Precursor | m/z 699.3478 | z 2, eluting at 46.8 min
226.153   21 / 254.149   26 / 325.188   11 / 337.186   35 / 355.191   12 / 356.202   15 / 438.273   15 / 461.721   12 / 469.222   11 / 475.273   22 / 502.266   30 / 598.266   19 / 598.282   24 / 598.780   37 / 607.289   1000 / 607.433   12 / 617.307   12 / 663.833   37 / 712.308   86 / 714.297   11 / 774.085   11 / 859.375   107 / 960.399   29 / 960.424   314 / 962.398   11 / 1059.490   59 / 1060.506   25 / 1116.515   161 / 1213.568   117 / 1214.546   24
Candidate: ALPGVTFNEMYR
Estimated confidence: secure
Formula: C63H96N16O18S
Matched intensity: 90%
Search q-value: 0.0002
Protein match: Dihydromethanophenazine:CoB--CoM heterodisulfide reductase subunit D (NEF87_004857, A0ABY6HYH4)
Protein's organism: Candidatus Lokiarchaeum
Neutral mass: 1396.681 Da
Assigned peaks:
254.149	PGV internal
438.273	b5
469.222	y3
502.266	PGVTF internal
598.266	y4
598.282	y10-H2O 2+
598.780	y10-NH3 2+
607.289	y10 2+
663.833	y11 2+
712.308	y5
859.375	y6
960.424	y7
1059.490	y8
1060.506	b10
1116.515	y9
1213.568	y10

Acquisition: The sample is from Candidatus Lokiarchaeum ossiferum. Experimental condition: material: formaldehyde-crosslinked cell lysate; treatment: anti-Lokiactin antibody pull-down; extract: immunoprecipitation, on-bead digest. The peptides come from proteins digested with trypsin. Instrument used: timsTOF HT.